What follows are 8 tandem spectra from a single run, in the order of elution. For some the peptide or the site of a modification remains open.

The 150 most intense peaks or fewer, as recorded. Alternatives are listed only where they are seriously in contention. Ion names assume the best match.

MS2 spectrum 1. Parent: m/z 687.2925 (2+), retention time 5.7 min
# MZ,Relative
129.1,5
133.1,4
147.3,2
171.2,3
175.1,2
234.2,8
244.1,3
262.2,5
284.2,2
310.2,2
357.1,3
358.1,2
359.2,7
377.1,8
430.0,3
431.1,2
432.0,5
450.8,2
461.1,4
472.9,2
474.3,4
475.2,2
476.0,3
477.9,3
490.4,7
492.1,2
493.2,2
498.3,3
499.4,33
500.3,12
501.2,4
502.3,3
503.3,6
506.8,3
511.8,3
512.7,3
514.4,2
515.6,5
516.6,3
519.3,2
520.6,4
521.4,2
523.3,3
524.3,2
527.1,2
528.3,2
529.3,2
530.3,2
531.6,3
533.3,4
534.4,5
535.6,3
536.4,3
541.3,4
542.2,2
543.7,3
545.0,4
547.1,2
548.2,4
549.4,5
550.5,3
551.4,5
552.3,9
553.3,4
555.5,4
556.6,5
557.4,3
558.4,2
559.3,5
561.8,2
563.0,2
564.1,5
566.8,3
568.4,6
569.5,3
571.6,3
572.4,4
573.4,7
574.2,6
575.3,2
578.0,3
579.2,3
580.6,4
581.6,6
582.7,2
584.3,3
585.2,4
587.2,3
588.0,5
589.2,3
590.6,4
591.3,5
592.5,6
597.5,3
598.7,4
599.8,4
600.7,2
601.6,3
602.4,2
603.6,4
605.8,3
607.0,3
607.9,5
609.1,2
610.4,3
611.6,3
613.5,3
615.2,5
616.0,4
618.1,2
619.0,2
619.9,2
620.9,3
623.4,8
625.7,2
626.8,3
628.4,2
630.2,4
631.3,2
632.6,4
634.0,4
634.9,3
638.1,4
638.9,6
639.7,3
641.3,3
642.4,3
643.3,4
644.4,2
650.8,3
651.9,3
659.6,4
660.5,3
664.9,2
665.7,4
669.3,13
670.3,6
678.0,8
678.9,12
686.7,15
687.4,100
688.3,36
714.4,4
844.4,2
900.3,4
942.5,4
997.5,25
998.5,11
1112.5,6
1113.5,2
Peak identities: a(1) (133.1), y(1) (175.1), a(2) (234.2), b(2)-H2O (244.1), b(2) (262.2), b(3)-H2O (359.2), b(3) (377.1), b(4) (474.3), y(9)^2 (499.4), y(5) (615.2), y(6) (714.4), y(8) (900.3), y(9) (997.5), y(9) M+1 (998.5), y(10) (1112.5), y(10) M+1 (1113.5)
Best match: C(+57.02)TDPGEVDHSTR 0.99
Share of listed intensity explained: 17%
Cleavages seen: 6 of 11
Neutral mass: 1372.570 Da
Residues whose order the peaks leave open: C1-T2, G5-E6, D8-T11

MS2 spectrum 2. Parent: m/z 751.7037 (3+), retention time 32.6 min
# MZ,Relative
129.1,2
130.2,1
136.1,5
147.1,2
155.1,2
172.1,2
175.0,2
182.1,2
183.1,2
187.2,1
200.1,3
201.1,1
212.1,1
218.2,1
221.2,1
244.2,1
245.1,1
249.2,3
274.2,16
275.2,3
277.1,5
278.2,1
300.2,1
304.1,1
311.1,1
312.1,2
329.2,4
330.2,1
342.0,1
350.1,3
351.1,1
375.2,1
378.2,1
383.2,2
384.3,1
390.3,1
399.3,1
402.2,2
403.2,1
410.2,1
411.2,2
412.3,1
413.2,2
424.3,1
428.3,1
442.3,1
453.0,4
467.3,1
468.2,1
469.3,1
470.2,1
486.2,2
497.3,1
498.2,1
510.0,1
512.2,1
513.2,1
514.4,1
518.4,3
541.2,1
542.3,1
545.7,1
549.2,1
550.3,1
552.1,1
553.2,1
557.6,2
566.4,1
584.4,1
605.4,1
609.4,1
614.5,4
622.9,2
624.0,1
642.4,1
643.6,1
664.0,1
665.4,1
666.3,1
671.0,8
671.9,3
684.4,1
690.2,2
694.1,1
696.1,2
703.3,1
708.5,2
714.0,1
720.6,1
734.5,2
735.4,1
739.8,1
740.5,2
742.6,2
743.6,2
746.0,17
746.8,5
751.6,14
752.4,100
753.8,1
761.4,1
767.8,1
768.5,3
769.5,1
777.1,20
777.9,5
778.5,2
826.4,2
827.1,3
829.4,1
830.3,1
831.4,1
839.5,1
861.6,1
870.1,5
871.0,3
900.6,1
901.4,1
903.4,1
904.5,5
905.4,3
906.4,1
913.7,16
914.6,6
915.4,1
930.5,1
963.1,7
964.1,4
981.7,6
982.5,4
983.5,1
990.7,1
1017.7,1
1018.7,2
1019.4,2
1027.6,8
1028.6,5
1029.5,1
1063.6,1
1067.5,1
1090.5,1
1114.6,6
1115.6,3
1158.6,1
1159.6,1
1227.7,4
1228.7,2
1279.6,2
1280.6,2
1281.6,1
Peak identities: none made
Best match: not identified
Neutral mass: 2252.089 Da

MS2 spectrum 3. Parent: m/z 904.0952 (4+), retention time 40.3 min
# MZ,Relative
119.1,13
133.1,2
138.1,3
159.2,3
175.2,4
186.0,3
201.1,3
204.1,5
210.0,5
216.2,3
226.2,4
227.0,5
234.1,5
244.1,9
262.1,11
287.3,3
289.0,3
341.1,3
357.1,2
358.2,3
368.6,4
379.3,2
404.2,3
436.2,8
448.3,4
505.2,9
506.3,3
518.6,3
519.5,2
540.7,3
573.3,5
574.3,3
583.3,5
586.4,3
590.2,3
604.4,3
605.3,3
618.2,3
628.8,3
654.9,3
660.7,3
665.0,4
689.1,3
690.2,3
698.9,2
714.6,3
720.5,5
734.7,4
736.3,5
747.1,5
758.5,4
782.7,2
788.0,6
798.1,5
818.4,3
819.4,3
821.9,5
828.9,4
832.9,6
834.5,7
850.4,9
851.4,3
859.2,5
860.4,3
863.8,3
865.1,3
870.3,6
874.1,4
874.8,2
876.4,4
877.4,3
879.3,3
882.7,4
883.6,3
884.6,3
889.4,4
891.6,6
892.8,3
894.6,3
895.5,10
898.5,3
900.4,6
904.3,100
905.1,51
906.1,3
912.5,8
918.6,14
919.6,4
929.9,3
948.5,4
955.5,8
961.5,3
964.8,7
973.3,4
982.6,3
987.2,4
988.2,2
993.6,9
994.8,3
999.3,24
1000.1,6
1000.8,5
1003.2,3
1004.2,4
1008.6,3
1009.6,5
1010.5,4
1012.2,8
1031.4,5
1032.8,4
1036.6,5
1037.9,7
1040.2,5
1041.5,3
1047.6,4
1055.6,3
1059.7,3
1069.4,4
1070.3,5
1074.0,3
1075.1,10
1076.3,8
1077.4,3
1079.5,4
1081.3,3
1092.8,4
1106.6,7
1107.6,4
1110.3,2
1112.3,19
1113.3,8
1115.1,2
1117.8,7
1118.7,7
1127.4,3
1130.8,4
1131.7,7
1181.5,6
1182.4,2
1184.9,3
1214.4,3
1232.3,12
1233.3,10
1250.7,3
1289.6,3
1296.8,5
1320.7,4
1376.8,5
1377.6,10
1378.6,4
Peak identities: Imm-W (159.2), y(1) (175.2), a(2) (234.1), b(2)-H2O (244.1), b(2) (262.1), y(3) (379.3), y(4) (436.2), b(4) (505.2), b(4) M+1 (506.3), y(5) (573.3), b(5) (618.2), y(6) (736.3), y(7) (850.4), y(7) M+1 (851.4), y(23)^3 (999.3), y(8) (1036.6), y(25)^3 (1075.1), y(26)^3 (1117.8), y(18)^2 (1181.5), y(19)^2 (1232.3), y(20)^2 (1296.8), y(21)^2 (1376.8)
Best match: TC(+57.02)QDINEC(+57.02)ETTN(+0.98)EC(+57.02)REDEMC(+57.02)WNYHGGFR as its M+1 isotope 0.50; or TC(+57.02)QDINEC(+57.02)ETTNEC(+57.02)REDEMC(+57.02)WN(+0.98)YHGGFR as its M+1 isotope 0.20; or TC(+57.02)QDIN(+0.98)EC(+57.02)ETTN(+0.98)EC(+57.02)REDEMC(+57.02)WNYHGGFR 0.10
Neutral mass: 3612.352 Da (M+1 peak)

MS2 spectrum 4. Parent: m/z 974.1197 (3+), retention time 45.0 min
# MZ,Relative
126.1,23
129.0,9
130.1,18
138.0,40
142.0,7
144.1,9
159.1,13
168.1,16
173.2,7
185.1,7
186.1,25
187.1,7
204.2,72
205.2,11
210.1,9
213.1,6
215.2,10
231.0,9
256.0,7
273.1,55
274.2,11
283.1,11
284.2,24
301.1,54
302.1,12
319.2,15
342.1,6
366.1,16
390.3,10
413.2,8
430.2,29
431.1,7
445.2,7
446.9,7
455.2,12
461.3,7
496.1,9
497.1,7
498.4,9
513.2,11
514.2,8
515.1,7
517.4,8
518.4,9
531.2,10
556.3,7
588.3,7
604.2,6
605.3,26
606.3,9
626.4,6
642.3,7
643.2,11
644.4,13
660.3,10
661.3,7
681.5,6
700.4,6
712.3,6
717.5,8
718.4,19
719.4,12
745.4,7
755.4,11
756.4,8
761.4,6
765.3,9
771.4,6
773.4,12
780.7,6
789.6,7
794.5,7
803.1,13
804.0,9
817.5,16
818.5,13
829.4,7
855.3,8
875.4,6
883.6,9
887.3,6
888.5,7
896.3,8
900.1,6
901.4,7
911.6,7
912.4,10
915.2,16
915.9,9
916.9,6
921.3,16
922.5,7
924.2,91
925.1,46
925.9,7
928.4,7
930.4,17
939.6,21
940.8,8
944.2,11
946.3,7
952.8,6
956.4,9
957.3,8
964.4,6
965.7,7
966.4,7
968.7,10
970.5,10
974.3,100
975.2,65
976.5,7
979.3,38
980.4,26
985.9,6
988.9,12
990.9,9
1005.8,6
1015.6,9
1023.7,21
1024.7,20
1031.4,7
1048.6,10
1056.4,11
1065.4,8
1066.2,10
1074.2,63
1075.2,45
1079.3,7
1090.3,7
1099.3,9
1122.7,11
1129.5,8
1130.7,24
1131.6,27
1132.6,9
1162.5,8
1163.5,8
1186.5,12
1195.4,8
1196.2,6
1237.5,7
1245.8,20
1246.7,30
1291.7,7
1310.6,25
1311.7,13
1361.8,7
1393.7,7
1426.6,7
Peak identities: y(1)-NH3 (130.1), Imm-W (159.1), y(2)-H2O (186.1), y(2) (204.2), a(2) (273.1), b(2)-H2O (283.1), b(2)-NH3 (284.2), b(2) (301.1), y(3) (319.2), y(4) (390.3), b(3)-NH3 (413.2), b(3) (430.2), b(3) M+1 (431.1), y(5) (461.3), b(4)-H2O (513.2), y(6) (518.4), b(4) (531.2), y(7)-NH3 (588.3), y(7) (605.3), y(7) M+1 (606.3), b(5)-H2O (642.3), b(5) (660.3), y(8) (718.4), b(6)-H2O or b(14)-H2O^2 (755.4), b(6) (773.4), y(16)^2 (789.6), y(9) (817.5), y(18)^2 (875.4), y(10) (888.5), y(19)^2 (924.2), y(21)^2 (1023.7), y(11) (1048.6), y(22)^2 (1074.2), y(23)^2 (1130.7), y(12) (1162.5), y(24)^2 (1195.4), y(25)^2 (1245.8), y(13) (1291.7)
Best match: NWETEITAQPDGGKTENC(+57.02)AVLSGAAN(+0.98)GK as its M+1 isotope 0.85
Share of listed intensity explained: 36%
Cleavages seen: 21 of 27
Neutral mass: 2919.337 Da (M+1 peak)
Residues whose order the peaks leave open: N1-W2, A8-Q9, D11-G12, G13-T15, G27-K28

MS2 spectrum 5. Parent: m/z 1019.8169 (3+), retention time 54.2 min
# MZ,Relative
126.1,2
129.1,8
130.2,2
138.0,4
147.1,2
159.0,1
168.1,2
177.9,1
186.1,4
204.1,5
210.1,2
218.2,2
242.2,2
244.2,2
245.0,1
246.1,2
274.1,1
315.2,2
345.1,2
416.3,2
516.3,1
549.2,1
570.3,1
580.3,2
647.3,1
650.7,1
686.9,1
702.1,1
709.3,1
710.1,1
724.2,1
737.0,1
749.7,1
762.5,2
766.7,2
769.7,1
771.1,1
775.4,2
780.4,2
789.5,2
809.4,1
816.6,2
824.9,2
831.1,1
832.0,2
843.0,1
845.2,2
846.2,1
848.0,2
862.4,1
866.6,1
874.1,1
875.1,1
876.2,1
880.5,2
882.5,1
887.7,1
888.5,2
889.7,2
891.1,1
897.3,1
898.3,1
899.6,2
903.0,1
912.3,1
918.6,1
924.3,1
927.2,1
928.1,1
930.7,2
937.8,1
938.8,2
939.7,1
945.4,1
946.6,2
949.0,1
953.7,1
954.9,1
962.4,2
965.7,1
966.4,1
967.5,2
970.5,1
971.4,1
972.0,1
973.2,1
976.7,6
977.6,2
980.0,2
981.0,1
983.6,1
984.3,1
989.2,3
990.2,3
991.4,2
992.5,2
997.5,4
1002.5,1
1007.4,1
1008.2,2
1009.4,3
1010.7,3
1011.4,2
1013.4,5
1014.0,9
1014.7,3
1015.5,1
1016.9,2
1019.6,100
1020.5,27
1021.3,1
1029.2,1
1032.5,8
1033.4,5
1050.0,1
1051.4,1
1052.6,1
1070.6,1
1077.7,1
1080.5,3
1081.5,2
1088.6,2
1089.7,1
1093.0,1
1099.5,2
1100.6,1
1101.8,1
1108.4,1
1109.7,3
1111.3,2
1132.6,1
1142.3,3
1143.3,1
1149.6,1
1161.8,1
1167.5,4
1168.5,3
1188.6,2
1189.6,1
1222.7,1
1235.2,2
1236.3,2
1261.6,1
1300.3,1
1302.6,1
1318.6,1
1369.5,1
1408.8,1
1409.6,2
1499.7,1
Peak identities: y(1)-H2O (129.1), y(1) (147.1), Imm-W (159.0), y(2) (218.2), b(2) (242.2), b(3) (345.1), y(4)-H2O (416.3), y(5) (549.2), b(6) (775.4), b(14)^2 (780.4), b(7) (862.4), y(8) (880.5), b(18)^2 (989.2), y(9) (1009.4), precursor-H2O^3 (1014.0), y(10) (1080.5), y(22)^2 (1142.3), y(11) (1167.5), y(11) M+1 (1168.5), y(23)^2 (1235.2), b(11) (1261.6), b(12) (1318.6), y(13) (1369.5), y(26)^2 (1408.8)
Best match: LKCDEWSVNSVGKIECVSAETTEDCIAK 0.99
Share of listed intensity explained: 16%
Cleavages seen: 16 of 27
Neutral mass: 3056.429 Da
Residues whose order the peaks leave open: L1-K2, D4-E5, V8-V11, K13-I14, C16-V17, T21-E23, D24-I26

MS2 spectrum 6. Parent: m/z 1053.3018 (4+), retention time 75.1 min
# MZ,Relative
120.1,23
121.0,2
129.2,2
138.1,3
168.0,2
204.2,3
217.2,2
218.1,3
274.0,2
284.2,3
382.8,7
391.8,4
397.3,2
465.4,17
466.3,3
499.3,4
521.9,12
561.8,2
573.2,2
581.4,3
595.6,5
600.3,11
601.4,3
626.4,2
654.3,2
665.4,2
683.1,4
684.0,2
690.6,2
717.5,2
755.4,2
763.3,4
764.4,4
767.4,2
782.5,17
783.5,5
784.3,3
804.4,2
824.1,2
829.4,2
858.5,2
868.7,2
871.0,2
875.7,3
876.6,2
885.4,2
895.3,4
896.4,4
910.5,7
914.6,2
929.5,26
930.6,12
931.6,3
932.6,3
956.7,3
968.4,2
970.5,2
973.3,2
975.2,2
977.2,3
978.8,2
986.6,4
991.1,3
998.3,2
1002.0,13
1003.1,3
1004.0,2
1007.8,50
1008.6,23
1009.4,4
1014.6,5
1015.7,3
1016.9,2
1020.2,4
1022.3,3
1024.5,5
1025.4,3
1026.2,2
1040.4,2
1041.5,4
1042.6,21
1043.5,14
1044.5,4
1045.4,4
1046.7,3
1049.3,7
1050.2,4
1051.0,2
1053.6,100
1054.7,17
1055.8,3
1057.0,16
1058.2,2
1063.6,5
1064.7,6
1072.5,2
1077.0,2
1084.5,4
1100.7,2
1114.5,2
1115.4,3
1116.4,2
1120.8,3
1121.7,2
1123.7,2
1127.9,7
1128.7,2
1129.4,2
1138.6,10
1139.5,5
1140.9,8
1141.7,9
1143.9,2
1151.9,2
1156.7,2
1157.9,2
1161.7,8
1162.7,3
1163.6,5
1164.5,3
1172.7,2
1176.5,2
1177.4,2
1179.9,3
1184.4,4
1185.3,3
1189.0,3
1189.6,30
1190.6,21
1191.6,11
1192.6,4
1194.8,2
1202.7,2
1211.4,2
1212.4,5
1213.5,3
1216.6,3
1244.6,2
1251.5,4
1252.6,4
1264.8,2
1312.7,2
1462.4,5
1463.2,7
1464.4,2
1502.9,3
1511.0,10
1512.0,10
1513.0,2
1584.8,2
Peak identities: Imm-F (120.1), y(2) (218.1), b(9)^2 (465.4), b(5) (499.3), b(10)^2 (521.9), b(11)^2 (595.6), y(5) (600.3), y(5) M+1 (601.4), b(7)-H2O (665.4), y(6) (763.3), b(8)-H2O (764.4), b(8) (782.5), b(8) M+1 (783.5), y(7) (910.5), b(9) (929.5), b(9) M+1 (930.6), y(27)^3 (1007.8), a(10) (1014.6), y(18)^2 (1020.2), y(8) (1024.5), y(8) M+1 (1025.4), b(10) or b(19)^2 (1042.6), y(19)^2 (1063.6), y(20)^2 (1127.9), y(9) (1138.6), y(9) M+1 (1139.5), a(11) (1161.7), b(11)-NH3 (1172.7), b(11) (1189.6), b(11) M+1 (1190.6), y(10) (1251.5), y(10) M+1 (1252.6), y(26)^2 (1462.4), y(27)^2 (1511.0)
Best match: RTVAAPSVFIFPPSDEQLKSGTASVVC(+57.02)LLNNFYPREAK as its M+1 isotope 0.90
Share of listed intensity explained: 40%
Cleavages seen: 16 of 37
Neutral mass: 4209.178 Da (M+1 peak)
Residues whose order the peaks leave open: R1-A5, P6-V8, P13-L18, G21-L28, P34-E36, A37-K38

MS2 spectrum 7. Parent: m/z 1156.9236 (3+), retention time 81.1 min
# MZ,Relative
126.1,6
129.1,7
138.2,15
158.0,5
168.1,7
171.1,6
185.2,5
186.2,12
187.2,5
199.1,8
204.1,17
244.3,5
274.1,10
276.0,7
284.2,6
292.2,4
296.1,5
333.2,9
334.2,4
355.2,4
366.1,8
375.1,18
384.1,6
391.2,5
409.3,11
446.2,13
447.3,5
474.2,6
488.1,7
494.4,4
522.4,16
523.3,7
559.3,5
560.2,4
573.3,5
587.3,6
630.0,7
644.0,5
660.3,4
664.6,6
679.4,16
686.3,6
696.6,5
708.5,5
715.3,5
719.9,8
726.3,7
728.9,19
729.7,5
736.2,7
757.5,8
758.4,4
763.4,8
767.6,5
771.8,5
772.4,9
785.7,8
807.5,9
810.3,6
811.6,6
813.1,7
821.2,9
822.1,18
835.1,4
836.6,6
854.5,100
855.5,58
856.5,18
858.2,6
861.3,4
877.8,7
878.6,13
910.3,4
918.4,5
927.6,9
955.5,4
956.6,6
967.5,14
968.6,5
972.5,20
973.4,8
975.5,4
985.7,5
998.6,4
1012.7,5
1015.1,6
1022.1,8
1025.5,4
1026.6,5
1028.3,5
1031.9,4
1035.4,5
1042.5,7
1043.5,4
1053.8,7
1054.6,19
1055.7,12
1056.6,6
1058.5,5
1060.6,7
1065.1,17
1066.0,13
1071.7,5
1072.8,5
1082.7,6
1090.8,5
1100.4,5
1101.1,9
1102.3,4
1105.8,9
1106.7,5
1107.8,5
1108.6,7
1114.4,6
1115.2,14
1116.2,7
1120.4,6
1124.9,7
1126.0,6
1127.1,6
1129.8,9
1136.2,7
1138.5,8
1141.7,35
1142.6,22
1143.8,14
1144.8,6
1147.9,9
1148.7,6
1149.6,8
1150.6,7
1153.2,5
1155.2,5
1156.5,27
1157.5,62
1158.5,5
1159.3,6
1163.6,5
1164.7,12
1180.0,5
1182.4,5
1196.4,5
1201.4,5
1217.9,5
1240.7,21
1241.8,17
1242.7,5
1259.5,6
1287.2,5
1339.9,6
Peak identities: y(1)-H2O (129.1), a(2) (158.0), b(2) (186.2), y(2) (333.2), b(4)-H2O (366.1), b(4) (384.1), y(3) (446.2), y(3) M+1 (447.3), y(4) (559.3), y(5) (660.3), y(6) (757.5), y(6) M+1 (758.4), b(15)^2 (821.2), y(7) (854.5), y(7) M+1 (855.5), b(17)^2 (927.6), y(8) (967.5), y(8) M+1 (968.6), y(9) (1054.6), y(9) M+1 (1055.7), b(19)^2 (1065.1), y(10) (1141.7), y(10) M+1 (1142.6), y(11) (1240.7), y(11) M+1 (1241.8), y(12) (1339.9)
Best match: NAPTPQEFREGEDAVIVC(+57.02)DVVSSLPPTIIWK as its M+1 isotope 0.90
Share of listed intensity explained: 31%
Cleavages seen: 15 of 30
Neutral mass: 3467.749 Da (M+1 peak)
Residues whose order the peaks leave open: N1-A2, P3-T4, P5-V15, I16-V17, C18-D19, W30-K31

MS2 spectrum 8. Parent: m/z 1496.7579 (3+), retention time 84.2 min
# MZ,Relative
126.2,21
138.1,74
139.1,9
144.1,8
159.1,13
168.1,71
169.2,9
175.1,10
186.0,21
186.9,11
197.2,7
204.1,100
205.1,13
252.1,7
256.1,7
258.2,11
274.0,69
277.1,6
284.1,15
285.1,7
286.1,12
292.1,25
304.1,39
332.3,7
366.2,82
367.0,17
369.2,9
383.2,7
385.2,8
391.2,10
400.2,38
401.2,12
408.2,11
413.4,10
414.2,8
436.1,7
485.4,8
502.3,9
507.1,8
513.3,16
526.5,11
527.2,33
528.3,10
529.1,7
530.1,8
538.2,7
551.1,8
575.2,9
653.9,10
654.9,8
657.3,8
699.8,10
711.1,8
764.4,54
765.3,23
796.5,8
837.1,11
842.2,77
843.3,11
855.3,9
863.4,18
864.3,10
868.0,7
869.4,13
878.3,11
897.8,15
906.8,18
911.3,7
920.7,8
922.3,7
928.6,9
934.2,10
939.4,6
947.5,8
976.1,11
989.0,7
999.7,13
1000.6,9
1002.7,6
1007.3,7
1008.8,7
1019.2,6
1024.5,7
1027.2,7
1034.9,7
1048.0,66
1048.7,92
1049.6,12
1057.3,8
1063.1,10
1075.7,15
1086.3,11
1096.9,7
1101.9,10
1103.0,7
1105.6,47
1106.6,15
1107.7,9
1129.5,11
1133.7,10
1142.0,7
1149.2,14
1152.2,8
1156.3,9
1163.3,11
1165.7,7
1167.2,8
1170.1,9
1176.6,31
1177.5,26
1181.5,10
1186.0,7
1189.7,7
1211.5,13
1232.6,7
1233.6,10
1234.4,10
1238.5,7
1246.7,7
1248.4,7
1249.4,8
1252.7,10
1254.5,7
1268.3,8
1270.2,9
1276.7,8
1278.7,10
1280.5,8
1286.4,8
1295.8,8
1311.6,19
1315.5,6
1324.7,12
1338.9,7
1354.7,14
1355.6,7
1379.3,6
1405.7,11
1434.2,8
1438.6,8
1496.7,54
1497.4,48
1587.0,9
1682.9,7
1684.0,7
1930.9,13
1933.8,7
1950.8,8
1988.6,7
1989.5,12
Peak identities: Imm-W (159.1), y(1) (175.1), a(2) (258.2), b(2) (286.1), y(2) (304.1), b(3) (400.2), b(4) (513.3), y(6) (764.4), y(6) M+1 (765.3), y(21)^3 or y(15)^2 (842.2), y(7) (863.4), y(7) M+1 (864.3), b(16)^2 (934.2), y(17)^2 (999.7), y(18)^2 (1048.0), y(9) (1048.7), y(9) M+1 (1049.6), b(18)^2 (1075.7), y(10) (1105.6), y(10) M+1 (1106.6), y(11) (1176.6), y(11) M+1 (1177.5), b(10) (1181.5), y(22)^2 (1311.6), b(22)^2 (1338.9), y(13) or b(37)^3 (1438.6)
Best match: WVNLPEESLLRPAYVVPWQDPWEPFYVAGGKVPTFDER as its M+1 isotope 0.95
Share of listed intensity explained: 30%
Cleavages seen: 16 of 37
Neutral mass: 4487.252 Da (M+1 peak)
Residues whose order the peaks leave open: W1-V2, P5-L10, R11-V16, P17-W18, Q19-D20, E23-V27, G30-K31, P33-D36

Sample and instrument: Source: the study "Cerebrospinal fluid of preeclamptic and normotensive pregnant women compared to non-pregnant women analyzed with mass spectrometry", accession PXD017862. The sample was sourced from Homo sapiens. CSF (1 mL) taken before anesthetic administration, centrifuged within one hour, stored at -80 °C; label-free LC-MS/MS on an Orbitrap Fusion Lumos. Recorded for this sample: material: cerebrospinal fluid; clinical group: non-pregnant. Digestion: trypsin. Instrument: Orbitrap Fusion Lumos, HCD. Fragment m/z values are accurate only to about 0.5.